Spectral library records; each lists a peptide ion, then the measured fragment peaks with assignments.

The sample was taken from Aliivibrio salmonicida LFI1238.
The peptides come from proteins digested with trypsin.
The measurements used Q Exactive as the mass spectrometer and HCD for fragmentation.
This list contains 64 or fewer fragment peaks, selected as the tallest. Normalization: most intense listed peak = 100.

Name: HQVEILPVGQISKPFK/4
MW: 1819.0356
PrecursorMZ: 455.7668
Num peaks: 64
129.102 51 y1-H2O
130.086 16 y1-NH3
136.076 12
147.113 25 y1
155.093 11
169.061 7
169.134 100 int. PV-CO
171.113 11
175.119 7
183.113 21 int. IS-H2O
186.087 24 int. GQ
193.097 12
197.129 38 int. PV
199.180 8
200.139 13 int. QV-CO
201.123 52 int. IS
211.108 8 int. VE-H2O
216.134 16 int. SK
217.134 9 int. PF-CO
228.134 8 int. QV
229.118 11 int. VE
233.132 13
239.114 10
245.128 8 int. PF
248.160 11
249.098 12 b2-NH3
254.150 12 int. PVG
266.125 48 b2
285.155 10 int. VGQ
294.181 12 y2
299.171 9 int. GQI
341.710 89
347.183 15 b3-H2O
357.176 8 int. QVE
365.193 23 b3
367.553 18 y10+++
375.224 8
382.208 16 int. PVGQ
386.204 8 int. GQIS
391.233 37 y3
404.767 7
411.223 10
452.766 13 y8++
482.199 8
494.236 84 b4
495.293 7 int. PVGQI
502.300 12 y9++
524.310 8
550.827 46 y10++
561.316 6
569.330 8
579.325 19 a5
581.268 15
585.361 26
606.361 19 y5
607.320 92 b5
639.334 13
648.346 12
682.413 46
711.476 10
719.444 19 y6
786.403 6
904.524 48 y8
1003.594 11 y9
Est. probability: 0.99

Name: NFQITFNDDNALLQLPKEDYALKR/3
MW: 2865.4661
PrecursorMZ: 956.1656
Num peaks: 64
197.128 12 int. IT-H2O
199.180 5
201.123 9
214.155 16 int. QI-CO
215.139 8 int. IT
217.097 12
221.128 7
225.123 5
226.155 5 int. PK
230.077 5 int. ND
234.124 54 a2
242.150 14 int. QI
244.093 5
245.092 7 b2-NH3
262.118 32 b2
276.134 14 int. FQ
279.145 6
299.171 4 int. NAL
301.114 5 int. DNA
303.214 5 y2
314.113 6
325.187 7
326.171 7
355.140 8
356.124 12
372.167 11 b3-H2O
373.150 18 b3-NH3
390.177 100 b3
416.141 5 int. DDNA
416.298 4 y3
503.261 11 b4
530.185 8
560.313 8 y9++
650.398 35 y5
704.367 15
761.274 4
765.425 10 y6
778.300 4
792.462 5
793.966 4 y13++
863.458 5
874.358 5
886.507 8 y15++
887.008 11 y15++ isotope
894.468 9 y7
944.021 8 y16++
945.512 5
1001.534 6 y17++
1050.545 4
1058.556 14 y18++
1116.563 11
1119.616 88 y9
1132.089 13 y19++
1174.106 6 y20-NH3++
1182.614 26 y20++
1230.647 5 y21-NH3++
1232.701 30 y10
1239.156 10 y21++
1239.657 17 y21++ isotope
1343.739 12 y11-NH3
1360.760 22 y11
1376.750 6
1473.842 24 y12
1586.926 10 y13
Est. probability: 0.99